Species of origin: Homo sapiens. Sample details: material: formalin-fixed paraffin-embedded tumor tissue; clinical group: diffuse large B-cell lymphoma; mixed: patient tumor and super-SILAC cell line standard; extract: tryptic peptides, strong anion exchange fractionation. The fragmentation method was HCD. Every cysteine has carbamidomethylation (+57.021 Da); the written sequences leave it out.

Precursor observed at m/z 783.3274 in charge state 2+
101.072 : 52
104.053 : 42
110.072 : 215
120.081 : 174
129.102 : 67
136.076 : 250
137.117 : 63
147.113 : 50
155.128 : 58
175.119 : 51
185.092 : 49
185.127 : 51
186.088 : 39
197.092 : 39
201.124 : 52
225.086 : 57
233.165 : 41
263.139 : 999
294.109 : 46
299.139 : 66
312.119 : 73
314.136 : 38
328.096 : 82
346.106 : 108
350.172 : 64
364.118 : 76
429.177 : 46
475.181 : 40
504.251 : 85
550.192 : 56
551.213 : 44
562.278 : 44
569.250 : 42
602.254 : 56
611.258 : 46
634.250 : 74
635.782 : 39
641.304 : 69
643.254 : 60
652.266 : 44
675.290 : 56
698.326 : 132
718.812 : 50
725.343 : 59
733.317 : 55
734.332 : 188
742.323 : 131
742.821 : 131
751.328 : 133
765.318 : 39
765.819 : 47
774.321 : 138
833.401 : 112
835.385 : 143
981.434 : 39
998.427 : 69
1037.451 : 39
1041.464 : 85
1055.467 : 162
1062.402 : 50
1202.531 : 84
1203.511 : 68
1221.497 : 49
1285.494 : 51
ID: ESM[+15.9949]FGYHGHGPSPF
Estimated confidence: 99%
Mods: oxidation on M3 | Formula: C71H92N18O21S | Calculated mass: 1564.6405 Da | Matched intensity: 59% | Bond coverage: 10 of 13 | Order taken from the database: G5-Y6, G10-P11, P13-F14
Peak labels:
104.053	imm. M
110.072	imm. H
120.081	imm. F
136.076	imm. Y
185.092	int(PS)
263.139	y2
346.106	b3-H2O
350.172	y3
364.118	b3
504.251	y5
550.192	b5-H2O
551.213	b10-H2O^2+
641.304	y6
643.254	b12-H2O^2+
652.266	b12^2+
675.290	y12^2+
698.326	y7
718.812	y13^2+
751.328	prec-CH4SO^2+
774.321	prec-H2O^2+
835.385	y8
1037.451	y10-H2O
1055.467	y10
1062.402	b9
1202.531	y11
1285.494	b12-H2O